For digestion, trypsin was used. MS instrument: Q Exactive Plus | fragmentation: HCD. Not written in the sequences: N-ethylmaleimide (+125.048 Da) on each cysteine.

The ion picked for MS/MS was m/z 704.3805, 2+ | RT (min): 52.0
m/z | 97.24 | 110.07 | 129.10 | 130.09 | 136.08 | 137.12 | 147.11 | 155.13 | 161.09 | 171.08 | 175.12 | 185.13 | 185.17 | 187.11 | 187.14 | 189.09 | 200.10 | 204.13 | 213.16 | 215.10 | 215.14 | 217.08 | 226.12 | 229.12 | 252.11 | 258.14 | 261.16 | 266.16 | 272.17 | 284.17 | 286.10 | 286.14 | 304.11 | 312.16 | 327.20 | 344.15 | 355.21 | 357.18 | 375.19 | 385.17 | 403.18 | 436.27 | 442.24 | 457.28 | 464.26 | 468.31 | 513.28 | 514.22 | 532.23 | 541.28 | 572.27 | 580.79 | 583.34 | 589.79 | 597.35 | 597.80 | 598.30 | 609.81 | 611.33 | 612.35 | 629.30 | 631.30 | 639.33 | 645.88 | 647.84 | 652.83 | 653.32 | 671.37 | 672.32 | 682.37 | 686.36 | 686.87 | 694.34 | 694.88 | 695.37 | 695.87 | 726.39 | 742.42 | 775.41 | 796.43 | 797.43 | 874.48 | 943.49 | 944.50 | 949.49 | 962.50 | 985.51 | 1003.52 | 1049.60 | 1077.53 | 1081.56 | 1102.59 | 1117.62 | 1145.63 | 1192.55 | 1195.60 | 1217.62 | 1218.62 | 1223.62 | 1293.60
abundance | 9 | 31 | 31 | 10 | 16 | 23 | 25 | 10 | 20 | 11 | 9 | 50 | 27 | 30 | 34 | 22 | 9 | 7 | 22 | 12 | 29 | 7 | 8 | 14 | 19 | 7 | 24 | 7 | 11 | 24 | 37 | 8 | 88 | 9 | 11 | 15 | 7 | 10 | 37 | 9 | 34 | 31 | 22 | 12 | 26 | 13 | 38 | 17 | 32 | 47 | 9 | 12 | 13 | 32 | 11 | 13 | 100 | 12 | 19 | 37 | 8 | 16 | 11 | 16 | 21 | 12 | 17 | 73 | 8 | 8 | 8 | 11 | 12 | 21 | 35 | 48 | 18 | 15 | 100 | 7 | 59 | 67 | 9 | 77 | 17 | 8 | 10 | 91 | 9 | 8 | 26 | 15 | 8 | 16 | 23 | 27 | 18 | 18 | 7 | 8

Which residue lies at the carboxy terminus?
Arginine, symbol R.

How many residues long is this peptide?
Its length is 11 residues.

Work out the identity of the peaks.
185.13 -> y1 +R[+10.0083], 468.31 -> y3 +FK[+8.0142], 597.35 -> y4 +E, 726.39 -> y5 +E, 797.43 -> y6 +A, 944.50 -> y7 +F, 1081.56 -> y8 +H, 541.28 -> y8++, 1195.60 -> y9 +N, 598.30 -> y9++, 647.84 -> y10++ +V, 213.16 -> b2 +LV, 327.20 -> b3 +N, 464.26 -> b4 +H, 611.33 -> b5 +F, 682.37 -> b6 +A, 1223.62 -> b10, 589.79 -> y9-NH3++, 639.33 -> y10-NH3++, 185.17 -> a2, 436.27 -> a4, 583.34 -> a5, 695.37 -> precursor-H2O++, 695.87 -> precursor-NH3++, 110.07 -> immonium H

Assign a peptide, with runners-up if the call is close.
LVNHFAEEFK[+8.0142]R[+10.0083]
Conf.: 99%
Could also be: none found

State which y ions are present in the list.
y1, y3, y4, y5, y6, y7, y8, y9 and y10.

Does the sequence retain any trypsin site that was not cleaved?
Missed cleavages: none.

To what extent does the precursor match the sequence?
Theoretical m/z = 704.3786, thus error = +2.8 ppm.